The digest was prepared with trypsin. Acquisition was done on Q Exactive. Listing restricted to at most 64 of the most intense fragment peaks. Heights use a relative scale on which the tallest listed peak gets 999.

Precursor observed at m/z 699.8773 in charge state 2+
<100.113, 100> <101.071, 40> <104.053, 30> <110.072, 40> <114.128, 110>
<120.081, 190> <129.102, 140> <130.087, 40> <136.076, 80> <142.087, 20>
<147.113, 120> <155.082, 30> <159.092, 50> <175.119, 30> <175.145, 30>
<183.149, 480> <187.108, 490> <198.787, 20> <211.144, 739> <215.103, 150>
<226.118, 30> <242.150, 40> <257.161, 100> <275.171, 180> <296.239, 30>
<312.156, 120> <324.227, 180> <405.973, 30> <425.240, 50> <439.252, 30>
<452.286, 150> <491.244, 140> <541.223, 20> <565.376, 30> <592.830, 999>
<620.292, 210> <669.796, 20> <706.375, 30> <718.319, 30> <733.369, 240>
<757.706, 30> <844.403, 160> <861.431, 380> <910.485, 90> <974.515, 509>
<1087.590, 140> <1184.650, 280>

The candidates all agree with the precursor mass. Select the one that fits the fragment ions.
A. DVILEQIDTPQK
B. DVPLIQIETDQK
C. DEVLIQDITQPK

B. Counting the matched b and y ions gives 5 for A, 13 for B and 1 for C.

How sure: 0.99
Matched peaks: 592.830 y10^2, 211.144 internal-PL, 974.515 y8, 187.108 a2, 183.149 internal-PL-CO, 861.431 y7, 1184.650 y10, 733.369 y6, 620.292 y5, 275.171 y2, 324.227 internal-PLI, 844.403 y7-NH3, 215.103 b2, 452.286 internal-PLIQ, 129.102 y1-H2O, 491.244 y4, 1087.590 y9, 147.113 y1, 312.156 b3, 257.161 y2-H2O, 425.240 b4, 101.071 Q immonium, 130.087 y1-NH3, 242.150 internal-IQ